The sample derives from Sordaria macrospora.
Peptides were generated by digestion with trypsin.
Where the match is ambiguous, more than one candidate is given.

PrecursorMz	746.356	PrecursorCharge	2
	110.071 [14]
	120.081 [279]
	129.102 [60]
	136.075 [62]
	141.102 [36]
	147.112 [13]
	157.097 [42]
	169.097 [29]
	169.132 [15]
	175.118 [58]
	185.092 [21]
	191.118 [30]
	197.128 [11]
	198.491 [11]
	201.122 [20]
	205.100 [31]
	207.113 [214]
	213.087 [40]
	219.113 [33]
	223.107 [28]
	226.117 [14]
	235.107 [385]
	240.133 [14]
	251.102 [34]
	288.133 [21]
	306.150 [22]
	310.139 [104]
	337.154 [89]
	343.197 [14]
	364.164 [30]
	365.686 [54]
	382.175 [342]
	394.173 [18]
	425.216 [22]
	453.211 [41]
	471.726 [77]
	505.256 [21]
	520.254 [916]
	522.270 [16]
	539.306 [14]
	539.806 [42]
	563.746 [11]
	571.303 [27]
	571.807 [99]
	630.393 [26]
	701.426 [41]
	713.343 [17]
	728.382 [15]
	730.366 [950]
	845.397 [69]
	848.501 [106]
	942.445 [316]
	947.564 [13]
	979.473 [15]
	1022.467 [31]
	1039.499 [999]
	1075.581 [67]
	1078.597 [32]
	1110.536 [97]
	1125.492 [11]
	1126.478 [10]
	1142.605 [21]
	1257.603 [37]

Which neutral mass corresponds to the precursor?
1490.697 Da, which is the difference m/z − 1.00728 multiplied by 2.

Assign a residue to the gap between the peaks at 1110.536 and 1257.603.
Measured gap 147.067 versus residue mass 147.068: a match to phenylalanine (F).

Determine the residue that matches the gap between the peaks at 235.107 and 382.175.
Measured gap 147.068 versus residue mass 147.068: a match to phenylalanine (F).

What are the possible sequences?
{"SFFAPPDPQAQMR": "firm"}

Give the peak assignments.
{"y1": 175.118, "y4": 505.256, "y6": 730.366, "y6++": 365.686, "y7": 845.397, "y8": 942.445, "y8++": 471.726, "y9": 1039.499, "y9++": 520.254, "y10": 1110.536, "y11": 1257.603, "b2": 235.107, "b3": 382.175, "b4": 453.211, "y6-NH3": 713.343, "y9-NH3": 1022.467, "b3-H2O": 364.164, "a2": 207.113, "a4": 425.216, "internal-AP-CO": 141.102, "internal-AP": 169.097, "internal-PD-CO": 185.092, "internal-FA-CO": 191.118, "internal-PD": 213.087, "internal-FA": 219.113, "internal-PQ": 226.117, "internal-PPD": 310.139, "imm(F)": 120.081}
Another precursor seems to contribute: KVDHEDSQDAYVFATIAVAR [z=3] - b3 343.197, y6 630.393, y7 701.426, y8 848.501, y9 947.564